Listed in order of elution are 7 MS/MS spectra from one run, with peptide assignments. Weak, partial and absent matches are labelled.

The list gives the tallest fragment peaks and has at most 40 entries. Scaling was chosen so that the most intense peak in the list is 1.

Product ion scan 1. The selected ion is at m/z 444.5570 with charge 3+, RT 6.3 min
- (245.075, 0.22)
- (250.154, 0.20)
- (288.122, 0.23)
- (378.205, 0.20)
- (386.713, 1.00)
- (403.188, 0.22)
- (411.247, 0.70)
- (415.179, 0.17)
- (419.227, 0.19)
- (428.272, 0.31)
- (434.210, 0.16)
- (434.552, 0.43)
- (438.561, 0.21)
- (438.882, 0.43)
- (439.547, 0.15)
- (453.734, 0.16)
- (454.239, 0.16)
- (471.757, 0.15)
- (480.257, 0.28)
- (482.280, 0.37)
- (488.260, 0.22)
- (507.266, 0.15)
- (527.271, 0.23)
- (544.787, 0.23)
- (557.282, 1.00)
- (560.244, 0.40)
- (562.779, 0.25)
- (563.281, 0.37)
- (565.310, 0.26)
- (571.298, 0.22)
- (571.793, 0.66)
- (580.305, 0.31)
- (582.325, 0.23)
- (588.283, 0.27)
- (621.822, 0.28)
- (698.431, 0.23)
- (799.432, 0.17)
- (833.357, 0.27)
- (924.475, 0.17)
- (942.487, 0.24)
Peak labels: 428.27 (y3 +PRR) | 386.71 (y6^2+ +SWA) | 560.24 (b5) | 833.36 (b7 +SW) | 411.25 (y3-NH3) | 482.28 (y4-NH3) | 378.21 (y6-NH3^2+) | 557.28 (y9-NH3^2+) | 438.56 (precursor-H2O^3+) | 438.88 (precursor-NH3^3+)
Best hit: SNSRDSWAPRR, 0.75 or anything else, 0.25
Observed mass: 1330.649 Da

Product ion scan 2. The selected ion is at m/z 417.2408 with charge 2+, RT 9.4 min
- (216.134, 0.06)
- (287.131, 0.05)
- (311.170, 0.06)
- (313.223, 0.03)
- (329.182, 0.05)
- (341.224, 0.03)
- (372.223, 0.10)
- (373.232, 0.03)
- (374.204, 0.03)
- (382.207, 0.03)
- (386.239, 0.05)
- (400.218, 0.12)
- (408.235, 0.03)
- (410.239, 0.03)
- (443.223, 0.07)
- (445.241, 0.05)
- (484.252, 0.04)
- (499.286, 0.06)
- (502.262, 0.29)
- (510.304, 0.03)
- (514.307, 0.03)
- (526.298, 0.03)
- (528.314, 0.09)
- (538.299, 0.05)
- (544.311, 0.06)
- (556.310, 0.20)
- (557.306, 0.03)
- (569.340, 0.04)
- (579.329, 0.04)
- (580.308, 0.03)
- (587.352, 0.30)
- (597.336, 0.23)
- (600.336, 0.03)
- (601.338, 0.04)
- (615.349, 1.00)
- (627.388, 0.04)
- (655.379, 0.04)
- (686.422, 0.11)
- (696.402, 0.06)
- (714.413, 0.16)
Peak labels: 216.13 (b2 +SK) | 374.20 (b4 +AS) | 445.24 (b5 +A) | 502.26 (b6 +G) | 615.35 (b7 +L) | 714.41 (b8 +V) | 600.34 (y7-H2O) | 484.25 (b6-H2O) | 597.34 (b7-H2O) | 696.40 (b8-H2O) | 587.35 (a7) | 686.42 (a8) | 408.24 (precursor-H2O^2+) | 329.18 (internal SAGL)
Best hit: SKASAGLVT, 0.90
Backbone bonds with an ion: 6 of 8; Observed mass: 832.467 Da

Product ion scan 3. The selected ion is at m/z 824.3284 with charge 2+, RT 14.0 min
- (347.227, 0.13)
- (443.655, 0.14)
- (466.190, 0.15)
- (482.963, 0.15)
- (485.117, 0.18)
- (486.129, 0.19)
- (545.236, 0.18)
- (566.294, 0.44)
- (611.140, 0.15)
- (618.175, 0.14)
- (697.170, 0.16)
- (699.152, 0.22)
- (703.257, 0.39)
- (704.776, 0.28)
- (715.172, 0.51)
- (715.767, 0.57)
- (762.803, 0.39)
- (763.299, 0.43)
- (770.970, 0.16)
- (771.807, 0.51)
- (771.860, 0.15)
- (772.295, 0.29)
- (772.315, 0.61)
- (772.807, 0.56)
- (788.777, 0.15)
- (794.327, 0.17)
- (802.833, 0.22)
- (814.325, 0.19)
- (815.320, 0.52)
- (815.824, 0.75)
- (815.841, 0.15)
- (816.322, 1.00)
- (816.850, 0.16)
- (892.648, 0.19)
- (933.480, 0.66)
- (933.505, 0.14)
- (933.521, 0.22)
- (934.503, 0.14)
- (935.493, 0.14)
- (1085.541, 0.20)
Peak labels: -
Best hit: none found
Observed mass: 1646.642 Da

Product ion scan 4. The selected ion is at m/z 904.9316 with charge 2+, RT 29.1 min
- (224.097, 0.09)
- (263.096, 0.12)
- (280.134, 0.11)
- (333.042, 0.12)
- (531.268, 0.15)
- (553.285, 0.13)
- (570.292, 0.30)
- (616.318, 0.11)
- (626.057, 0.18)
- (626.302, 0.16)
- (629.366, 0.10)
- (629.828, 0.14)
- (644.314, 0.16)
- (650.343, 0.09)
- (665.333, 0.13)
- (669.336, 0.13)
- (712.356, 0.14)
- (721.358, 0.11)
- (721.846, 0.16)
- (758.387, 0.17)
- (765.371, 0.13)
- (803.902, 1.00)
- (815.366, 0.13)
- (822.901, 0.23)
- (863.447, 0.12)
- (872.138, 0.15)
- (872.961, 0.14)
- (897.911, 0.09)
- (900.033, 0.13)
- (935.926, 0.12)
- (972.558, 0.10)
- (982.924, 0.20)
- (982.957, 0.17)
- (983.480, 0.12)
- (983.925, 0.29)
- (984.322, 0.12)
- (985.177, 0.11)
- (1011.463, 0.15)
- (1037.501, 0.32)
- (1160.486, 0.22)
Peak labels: 280.13 (y2 +NF) | 1037.50 (y9) | 803.90 (y15^2+) | 644.31 (b7) | 765.37 (b15^2+) | 626.30 (b7-H2O) | 721.36 (b14-NH3^2+) | 616.32 (a7) | 570.29 (internal PSGTVQ)
Best hit: AMPSGTVQPKQDAFANF, 0.70 or anything else, 0.30
Observed mass: 1807.849 Da

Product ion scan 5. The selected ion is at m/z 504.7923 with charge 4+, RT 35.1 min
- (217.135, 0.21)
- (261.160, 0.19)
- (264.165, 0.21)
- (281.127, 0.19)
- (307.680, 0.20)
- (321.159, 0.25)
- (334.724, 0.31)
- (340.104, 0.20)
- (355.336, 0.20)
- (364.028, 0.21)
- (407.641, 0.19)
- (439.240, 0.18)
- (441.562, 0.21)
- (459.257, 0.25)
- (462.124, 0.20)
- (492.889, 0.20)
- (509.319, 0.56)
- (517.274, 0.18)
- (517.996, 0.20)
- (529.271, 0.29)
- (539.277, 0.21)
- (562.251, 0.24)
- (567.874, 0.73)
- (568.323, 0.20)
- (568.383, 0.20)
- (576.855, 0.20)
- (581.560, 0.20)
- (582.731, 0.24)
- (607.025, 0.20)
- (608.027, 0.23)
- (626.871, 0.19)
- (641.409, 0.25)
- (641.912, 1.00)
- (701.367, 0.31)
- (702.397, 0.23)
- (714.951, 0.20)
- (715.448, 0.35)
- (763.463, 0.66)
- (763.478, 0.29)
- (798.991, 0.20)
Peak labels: -
Best hit: not identified
Observed mass: 2015.140 Da

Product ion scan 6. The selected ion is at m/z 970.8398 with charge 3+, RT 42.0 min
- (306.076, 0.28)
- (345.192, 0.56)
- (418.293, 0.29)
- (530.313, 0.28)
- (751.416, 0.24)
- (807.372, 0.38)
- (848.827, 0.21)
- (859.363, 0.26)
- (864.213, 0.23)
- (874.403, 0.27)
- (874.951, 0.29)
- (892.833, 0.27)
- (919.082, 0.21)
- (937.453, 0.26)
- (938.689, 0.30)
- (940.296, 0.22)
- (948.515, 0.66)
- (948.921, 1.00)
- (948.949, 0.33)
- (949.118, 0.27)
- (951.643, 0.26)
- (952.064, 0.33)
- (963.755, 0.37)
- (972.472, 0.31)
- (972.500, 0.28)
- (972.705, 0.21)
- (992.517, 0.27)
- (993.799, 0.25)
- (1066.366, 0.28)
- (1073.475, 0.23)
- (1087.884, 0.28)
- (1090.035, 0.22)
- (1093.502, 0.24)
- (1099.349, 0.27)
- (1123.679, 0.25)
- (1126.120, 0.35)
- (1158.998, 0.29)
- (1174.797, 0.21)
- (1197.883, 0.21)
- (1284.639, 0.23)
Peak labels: -
Best hit: none found
Observed mass: 2909.498 Da

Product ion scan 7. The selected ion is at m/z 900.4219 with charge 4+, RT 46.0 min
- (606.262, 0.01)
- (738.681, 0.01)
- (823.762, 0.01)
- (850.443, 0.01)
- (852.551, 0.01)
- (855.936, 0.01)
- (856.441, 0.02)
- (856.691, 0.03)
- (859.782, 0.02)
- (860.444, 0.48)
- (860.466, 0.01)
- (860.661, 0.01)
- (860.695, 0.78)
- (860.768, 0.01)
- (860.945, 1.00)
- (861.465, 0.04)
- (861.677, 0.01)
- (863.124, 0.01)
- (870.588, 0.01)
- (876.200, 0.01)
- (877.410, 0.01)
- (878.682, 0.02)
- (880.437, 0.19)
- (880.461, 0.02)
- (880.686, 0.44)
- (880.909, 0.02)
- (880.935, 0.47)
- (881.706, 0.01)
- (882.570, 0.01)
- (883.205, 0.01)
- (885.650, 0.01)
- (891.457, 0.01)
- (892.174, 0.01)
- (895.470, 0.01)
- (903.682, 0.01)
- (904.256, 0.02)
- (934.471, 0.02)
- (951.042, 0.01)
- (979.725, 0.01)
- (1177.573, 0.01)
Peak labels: -
Best hit: unidentified
Observed mass: 3597.658 Da

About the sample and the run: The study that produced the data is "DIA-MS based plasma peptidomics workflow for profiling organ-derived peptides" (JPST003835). Sample: Mus musculus. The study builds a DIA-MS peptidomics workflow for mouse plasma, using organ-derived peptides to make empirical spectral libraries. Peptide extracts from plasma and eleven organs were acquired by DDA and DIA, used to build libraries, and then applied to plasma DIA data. Experimental condition: material: pancreas; extract: endogenous peptide extract. The analysis was done without digesting the sample with a protease. MS used: timsTOF HT.